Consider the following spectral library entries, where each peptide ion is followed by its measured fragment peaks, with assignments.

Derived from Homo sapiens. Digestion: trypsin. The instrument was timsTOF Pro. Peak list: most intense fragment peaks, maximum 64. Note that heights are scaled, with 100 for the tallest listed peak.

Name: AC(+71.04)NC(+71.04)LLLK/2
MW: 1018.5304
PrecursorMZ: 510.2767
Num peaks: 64
218.097 8 a2
244.075 6
260.143 7
260.151 4
260.198 14 y2
261.101 8
272.071 6
280.130 4
288.139 12
289.097 43
297.156 21
341.093 5
351.167 6
358.122 10
360.134 8 b3
373.282 25 y3
385.155 12
401.224 23 internal C(+71.04)LL
402.181 71 internal NC(+71.04)L
426.181 5
428.197 4
429.155 9
435.151 5
446.114 6
454.174 6
456.194 10
463.146 19 internal C(+71.04)NC(+71.04)
470.245 4
471.204 17
486.367 20 y4
487.274 6
489.163 6
497.220 4
498.238 11
506.181 5
515.264 37 internal NC(+71.04)LL
531.206 13
534.181 12 b4
540.379 4
542.239 6
549.237 4
559.197 4
569.276 8
576.226 12 internal C(+71.04)NC(+71.04)L
602.244 5
619.276 5
628.353 5
644.287 6
660.412 44 y5
661.316 5
670.394 5
689.313 6
757.428 15 y6-NH3
774.400 5
774.453 100 y6
785.421 16
811.440 10
826.448 5
828.463 50
843.469 4
860.434 5
931.471 7 y7-NH3
948.498 25 y7
959.464 7
P(correct): 99%